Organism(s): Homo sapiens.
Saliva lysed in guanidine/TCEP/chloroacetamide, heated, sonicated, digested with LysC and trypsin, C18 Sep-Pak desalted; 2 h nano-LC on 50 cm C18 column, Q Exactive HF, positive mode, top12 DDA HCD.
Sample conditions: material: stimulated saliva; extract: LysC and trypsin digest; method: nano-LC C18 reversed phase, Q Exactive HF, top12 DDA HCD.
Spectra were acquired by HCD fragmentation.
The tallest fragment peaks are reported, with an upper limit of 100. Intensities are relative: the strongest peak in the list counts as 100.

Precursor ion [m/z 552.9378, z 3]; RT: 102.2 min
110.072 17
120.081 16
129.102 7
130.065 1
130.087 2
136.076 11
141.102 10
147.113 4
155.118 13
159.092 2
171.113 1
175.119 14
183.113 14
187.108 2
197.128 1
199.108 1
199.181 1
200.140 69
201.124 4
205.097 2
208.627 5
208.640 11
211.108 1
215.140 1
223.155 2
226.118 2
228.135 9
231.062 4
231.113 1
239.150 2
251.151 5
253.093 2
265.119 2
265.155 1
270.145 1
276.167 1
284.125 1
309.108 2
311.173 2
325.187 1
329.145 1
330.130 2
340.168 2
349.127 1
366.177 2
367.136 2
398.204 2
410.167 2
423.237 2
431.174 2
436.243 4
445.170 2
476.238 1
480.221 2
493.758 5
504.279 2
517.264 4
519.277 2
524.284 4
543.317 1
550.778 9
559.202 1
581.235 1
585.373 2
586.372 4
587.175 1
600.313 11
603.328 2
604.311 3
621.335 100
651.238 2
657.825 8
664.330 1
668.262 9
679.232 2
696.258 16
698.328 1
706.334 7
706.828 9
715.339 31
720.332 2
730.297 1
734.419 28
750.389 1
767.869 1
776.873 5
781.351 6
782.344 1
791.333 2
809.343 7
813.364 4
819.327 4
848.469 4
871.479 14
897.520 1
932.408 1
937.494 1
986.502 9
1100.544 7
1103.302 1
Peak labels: y1 +R = 175.119, y2 +T = 276.167, y3 +F = 423.237, y4 +T = 524.284, y5 +P = 621.335, y5 2+ = 311.173, y6 +L = 734.419, y7 +H = 871.479, y7 2+ = 436.243, y8 +D = 986.502, y8 2+ = 493.758, y9 +N = 1100.544, y9 2+ = 550.778, y10 2+ +V = 600.313, y11 2+ +D = 657.825, y12 2+ +D = 715.339, b2 +NI = 228.135, y5-H2O = 603.328, y5-NH3 = 604.311, y12-H2O 2+ = 706.334, y12-NH3 2+ = 706.828, b2-NH3 = 211.108, a2 = 200.140, internal-PT-CO = 171.113, internal-PT = 199.108, internal-HL-CO = 223.155, internal-DD = 231.062, internal-HL = 251.151, internal-DH = 253.093, internal-DVN = 329.145, internal-DDV = 330.130, internal-DHL = 366.177, internal-NDH = 367.136, internal-NDHL = 480.221, H immonium = 110.072, F immonium = 120.081
Peptide call: NIDDVNDHLPTFTR (99%)
Mods: none
Formula: C71H109N21O25
Calculated monoisotopic mass: 1655.7903 Da
Precursor error: +0.7 ppm
Matched intensity: 66%
Order taken from the database: N1-I2